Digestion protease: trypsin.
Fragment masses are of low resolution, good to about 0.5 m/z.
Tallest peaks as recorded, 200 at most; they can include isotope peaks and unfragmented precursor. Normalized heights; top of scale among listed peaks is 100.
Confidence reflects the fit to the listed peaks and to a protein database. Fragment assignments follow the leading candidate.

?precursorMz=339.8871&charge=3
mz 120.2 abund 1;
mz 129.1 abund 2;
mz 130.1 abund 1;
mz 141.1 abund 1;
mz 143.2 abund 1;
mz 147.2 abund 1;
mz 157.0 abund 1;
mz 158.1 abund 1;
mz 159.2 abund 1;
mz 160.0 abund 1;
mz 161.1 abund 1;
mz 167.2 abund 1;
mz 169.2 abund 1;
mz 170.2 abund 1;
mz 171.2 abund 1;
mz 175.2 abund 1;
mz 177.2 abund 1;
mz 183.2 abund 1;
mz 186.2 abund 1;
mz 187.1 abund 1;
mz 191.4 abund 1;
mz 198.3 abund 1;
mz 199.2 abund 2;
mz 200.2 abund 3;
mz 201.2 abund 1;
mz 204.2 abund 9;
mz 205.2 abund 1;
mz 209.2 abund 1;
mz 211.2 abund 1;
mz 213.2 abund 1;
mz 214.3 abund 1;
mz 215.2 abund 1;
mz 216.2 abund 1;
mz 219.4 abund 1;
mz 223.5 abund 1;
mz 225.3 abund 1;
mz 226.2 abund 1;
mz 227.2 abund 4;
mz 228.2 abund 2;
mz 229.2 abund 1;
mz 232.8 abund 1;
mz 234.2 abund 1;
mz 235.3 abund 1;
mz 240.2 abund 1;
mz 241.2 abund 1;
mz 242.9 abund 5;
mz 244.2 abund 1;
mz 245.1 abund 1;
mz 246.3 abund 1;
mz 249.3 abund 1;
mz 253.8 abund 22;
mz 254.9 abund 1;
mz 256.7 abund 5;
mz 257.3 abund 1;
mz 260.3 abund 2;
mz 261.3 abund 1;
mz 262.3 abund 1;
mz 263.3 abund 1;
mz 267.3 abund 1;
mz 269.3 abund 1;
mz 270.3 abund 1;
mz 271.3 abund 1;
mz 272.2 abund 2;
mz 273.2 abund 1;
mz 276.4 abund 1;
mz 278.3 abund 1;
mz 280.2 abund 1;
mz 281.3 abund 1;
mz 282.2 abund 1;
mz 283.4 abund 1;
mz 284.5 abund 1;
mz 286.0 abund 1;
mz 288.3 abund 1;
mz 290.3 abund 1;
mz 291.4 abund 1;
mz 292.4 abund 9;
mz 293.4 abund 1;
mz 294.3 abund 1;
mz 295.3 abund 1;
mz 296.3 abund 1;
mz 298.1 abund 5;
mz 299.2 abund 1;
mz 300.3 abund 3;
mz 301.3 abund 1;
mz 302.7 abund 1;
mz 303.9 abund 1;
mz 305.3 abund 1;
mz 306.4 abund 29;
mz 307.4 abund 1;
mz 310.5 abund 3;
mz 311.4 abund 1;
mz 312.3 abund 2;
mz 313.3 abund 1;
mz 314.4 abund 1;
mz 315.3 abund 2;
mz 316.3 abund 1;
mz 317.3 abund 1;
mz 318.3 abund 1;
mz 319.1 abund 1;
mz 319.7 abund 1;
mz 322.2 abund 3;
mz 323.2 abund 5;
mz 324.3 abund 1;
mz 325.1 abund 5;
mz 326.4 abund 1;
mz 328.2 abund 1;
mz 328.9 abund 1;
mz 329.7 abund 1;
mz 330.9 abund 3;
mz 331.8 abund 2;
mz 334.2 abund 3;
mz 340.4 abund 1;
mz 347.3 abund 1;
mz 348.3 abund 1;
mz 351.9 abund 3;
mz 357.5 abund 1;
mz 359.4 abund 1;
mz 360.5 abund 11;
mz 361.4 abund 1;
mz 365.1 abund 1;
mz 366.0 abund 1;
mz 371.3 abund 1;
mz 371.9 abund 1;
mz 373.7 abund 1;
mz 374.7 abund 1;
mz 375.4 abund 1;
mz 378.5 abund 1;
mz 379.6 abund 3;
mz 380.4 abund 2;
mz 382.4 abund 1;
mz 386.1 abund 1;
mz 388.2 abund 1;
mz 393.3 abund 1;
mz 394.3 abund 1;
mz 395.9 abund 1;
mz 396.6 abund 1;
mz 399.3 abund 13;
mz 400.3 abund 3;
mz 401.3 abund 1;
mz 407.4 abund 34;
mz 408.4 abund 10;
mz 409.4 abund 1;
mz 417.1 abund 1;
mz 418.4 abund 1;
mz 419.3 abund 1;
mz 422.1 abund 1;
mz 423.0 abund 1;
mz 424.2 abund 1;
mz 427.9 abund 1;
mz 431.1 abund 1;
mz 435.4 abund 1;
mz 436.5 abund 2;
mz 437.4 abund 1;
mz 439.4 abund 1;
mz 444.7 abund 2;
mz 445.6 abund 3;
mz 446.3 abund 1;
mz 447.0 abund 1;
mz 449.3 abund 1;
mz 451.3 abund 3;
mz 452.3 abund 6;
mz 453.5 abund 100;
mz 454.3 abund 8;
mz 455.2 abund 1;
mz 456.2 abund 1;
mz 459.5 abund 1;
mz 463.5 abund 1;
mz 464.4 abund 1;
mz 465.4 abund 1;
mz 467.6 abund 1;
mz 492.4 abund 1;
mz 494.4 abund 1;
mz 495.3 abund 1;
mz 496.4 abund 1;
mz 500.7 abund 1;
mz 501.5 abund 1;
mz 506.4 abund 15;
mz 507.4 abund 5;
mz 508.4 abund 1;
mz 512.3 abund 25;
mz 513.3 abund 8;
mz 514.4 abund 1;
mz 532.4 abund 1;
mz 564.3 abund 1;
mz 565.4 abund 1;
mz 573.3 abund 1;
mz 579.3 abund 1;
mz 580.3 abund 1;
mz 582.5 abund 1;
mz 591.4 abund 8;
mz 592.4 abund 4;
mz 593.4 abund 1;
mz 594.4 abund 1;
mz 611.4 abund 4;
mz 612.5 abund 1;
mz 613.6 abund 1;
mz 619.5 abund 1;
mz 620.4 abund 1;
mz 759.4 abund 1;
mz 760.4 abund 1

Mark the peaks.
y2 = 260.3 | y3 = 407.4 | y3^2 = 204.2 | y4 = 506.4 | y4^2 = 253.8 | y5^2 = 310.5 | b4 = 399.3 | b4^2 = 200.2 | b5 = 512.3 | b5^2 = 256.7 | b6 = 611.4 | b6^2 = 306.4 | b4 13C = 400.3 | y3 13C = 408.4 | y4 13C = 507.4 | b5 13C = 513.3 | b6 13C = 612.5

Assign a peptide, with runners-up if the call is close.
KNVGLVFLK - 0.99

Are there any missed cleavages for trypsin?
Cleavage did not occur after K1; the total is 1.

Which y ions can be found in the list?
y2, y3, y4 and y5.

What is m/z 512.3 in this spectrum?
m/z 512.3 is b5: the first 5 residues (KNVGL), charge 1+.

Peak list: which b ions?
b4, b5 and b6.